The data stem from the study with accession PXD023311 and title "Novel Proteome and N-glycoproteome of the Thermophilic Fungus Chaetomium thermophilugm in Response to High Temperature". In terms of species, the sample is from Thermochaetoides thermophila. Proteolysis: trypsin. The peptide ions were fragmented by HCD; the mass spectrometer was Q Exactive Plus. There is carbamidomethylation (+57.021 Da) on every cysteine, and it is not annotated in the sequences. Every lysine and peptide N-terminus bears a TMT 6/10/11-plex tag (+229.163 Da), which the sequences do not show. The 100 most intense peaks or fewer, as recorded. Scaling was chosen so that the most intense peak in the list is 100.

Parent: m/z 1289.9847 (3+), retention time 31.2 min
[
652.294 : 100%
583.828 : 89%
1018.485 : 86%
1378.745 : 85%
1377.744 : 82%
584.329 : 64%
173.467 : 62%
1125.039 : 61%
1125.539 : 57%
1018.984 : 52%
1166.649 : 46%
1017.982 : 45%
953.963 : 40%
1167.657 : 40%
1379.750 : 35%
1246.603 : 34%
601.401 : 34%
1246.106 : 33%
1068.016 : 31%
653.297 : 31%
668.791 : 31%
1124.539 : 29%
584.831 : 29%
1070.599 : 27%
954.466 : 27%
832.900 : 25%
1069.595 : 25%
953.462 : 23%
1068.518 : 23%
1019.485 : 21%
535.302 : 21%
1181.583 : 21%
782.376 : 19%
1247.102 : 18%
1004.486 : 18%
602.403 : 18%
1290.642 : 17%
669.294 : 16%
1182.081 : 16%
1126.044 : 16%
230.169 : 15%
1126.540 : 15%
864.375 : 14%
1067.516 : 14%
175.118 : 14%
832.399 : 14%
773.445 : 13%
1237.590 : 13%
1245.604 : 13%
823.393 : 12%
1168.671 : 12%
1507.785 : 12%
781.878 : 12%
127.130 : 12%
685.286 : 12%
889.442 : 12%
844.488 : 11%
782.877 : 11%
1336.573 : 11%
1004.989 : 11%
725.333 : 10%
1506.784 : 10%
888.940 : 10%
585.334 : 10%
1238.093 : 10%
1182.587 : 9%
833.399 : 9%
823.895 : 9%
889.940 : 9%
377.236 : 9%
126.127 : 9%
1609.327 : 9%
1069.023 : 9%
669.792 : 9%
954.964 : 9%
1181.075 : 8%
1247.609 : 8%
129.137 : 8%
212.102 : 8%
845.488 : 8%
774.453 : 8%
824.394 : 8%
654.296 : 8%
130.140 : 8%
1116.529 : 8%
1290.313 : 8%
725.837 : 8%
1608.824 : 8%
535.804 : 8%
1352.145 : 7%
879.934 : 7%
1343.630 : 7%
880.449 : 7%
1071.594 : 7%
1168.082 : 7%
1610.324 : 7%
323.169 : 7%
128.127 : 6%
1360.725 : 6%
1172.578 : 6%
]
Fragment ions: 126.127 -> tag reporter, 127.130 -> tag reporter, 128.127 -> tag reporter, 129.137 -> tag reporter, 130.140 -> tag reporter, 175.118 -> y1, 212.102 -> int PN, 230.169 -> intact tag, 323.169 -> int PPQ, 377.236 -> b1, 535.302 -> y10++, 535.804 -> y10++ 13C, 583.828 -> y11++, 584.329 -> y11++ 13C, 584.831 -> y11++ 13C2, 585.334 -> y11++ 13C3, 601.401 -> y5, 602.403 -> y5 13C, 652.294 -> b3, 653.297 -> b3 13C, 654.296 -> b3 13C2, 668.791 -> b9++, 669.294 -> b9++ 13C, 669.792 -> b9++ 13C2, 685.286 -> int PDRSND, 725.333 -> b10++, 725.837 -> b10++ 13C, 773.445 -> y7, 774.453 -> y7 13C, 781.878 -> b11++, 782.376 -> b11++ 13C, 782.877 -> b11++ 13C2, 823.393 -> b12-H2O++, 823.895 -> b12-H2O++ 13C, 824.394 -> b12-H2O++ 13C2, 832.399 -> b12++, 832.900 -> b12++ 13C, 833.399 -> b12++ 13C2, 844.488 -> y8, 845.488 -> y8 13C, 864.375 -> b5, 879.934 -> b13-H2O++, 888.940 -> b13++, 889.442 -> b13++ 13C, 889.940 -> b13++ 13C2, 953.462 -> b14++, 953.963 -> b14++ 13C, 954.466 -> b14++ 13C2, 954.964 -> b14++ 13C3, 1017.982 -> b15++, 1018.485 -> b15++ 13C, 1018.984 -> b15++ 13C2, 1019.485 -> b15++ 13C3, 1067.516 -> b16++, 1068.016 -> b16++ 13C, 1068.518 -> b16++ 13C2, 1069.023 -> b16++ 13C3, 1069.595 -> y10, 1070.599 -> y10 13C, 1071.594 -> y10 13C2, 1124.539 -> b17++, 1125.039 -> b17++ 13C, 1125.539 -> b17++ 13C2, 1126.044 -> b17++ 13C3, 1166.649 -> y11, 1167.657 -> y11 13C, 1172.578 -> b18-NH3++, 1181.075 -> b18++, 1181.583 -> b18++ 13C, 1182.081 -> b18++ 13C2, 1182.587 -> b18++ 13C3, 1245.604 -> b19++, 1246.106 -> b19++ 13C, 1246.603 -> b19++ 13C2, 1247.102 -> b19++ 13C3, 1336.573 -> b9, 1360.725 -> y13-NH3, 1377.744 -> y13, 1378.745 -> y13 13C, 1379.750 -> y13 13C2, 1506.784 -> y14, 1507.785 -> y14 13C
Candidate sequences:
- FCDPDRSNDLITIEEVNLEPNPPQAGDTLVIR picked at isotope +1: good, 85%
PTMs: only the fixed ones
Elemental formula: C164[13C]4H269N44[15N]O57S
Calculated mass: 3865.9359 Da
Source protein: Phosphatidylglycerol/phosphatidylinositol transfer protein (CTHT_0030370, G0S3R7)
Protein positions: 36-67
Species: Chaetomium thermophilum
Neutral mass: 3866.932 Da (M+1 peak)